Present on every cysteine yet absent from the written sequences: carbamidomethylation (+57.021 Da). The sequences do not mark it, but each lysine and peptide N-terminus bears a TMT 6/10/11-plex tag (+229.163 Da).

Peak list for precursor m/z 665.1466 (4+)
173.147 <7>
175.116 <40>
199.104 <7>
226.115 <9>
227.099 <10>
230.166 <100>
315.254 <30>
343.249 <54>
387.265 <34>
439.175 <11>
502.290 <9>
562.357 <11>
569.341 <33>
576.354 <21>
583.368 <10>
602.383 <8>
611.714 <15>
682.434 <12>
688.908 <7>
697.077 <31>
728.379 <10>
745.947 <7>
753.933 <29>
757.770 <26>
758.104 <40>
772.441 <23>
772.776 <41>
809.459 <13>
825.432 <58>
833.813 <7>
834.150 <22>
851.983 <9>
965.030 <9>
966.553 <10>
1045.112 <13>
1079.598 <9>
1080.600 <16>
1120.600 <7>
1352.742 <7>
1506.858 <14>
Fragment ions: 175.116 = y1; 199.104 = internal PE-CO; 226.115 = internal PQ; 227.099 = internal PE; 230.166 = tag ion; 315.254 = a1; 343.249 = b1; 387.265 = y3; 439.175 = internal PPED; 502.290 = y4; 569.341 = b3; 576.354 = b6++; 583.368 = internal PQK; 611.714 = b10+++; 682.434 = internal KPQV; 688.908 = b8++; 697.077 = y14+++; 728.379 = y6; 753.933 = y11++; 757.770 = b14+++; 758.104 = b14+++ isotope; 772.441 = y16+++; 772.776 = y16+++ isotope; 809.459 = internal PEPQK; 825.432 = y7; 1045.112 = y14++; 1506.858 = y11
Possible peptides: {"LPEPQKPQVKPPEDIVR": "99%"}
PTMs: only the fixed ones; Monoisotopic mass: 2656.5885 Da; Precursor mass error: -11.7 ppm; Explained intensity: 84%; Bonds covered: 9 of 16; Species: Mus musculus; Precursor neutral mass: 2656.557 Da; Order not shown by the fragments: P2-E3, P4-K6, P7-Q8, V9-K10, P12-E13, I15-V16

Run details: The sample was taken from Mus musculus. Proteins were subjected to digestion with trypsin. Spectra from Orbitrap Exploris 240, fragmentation method HCD.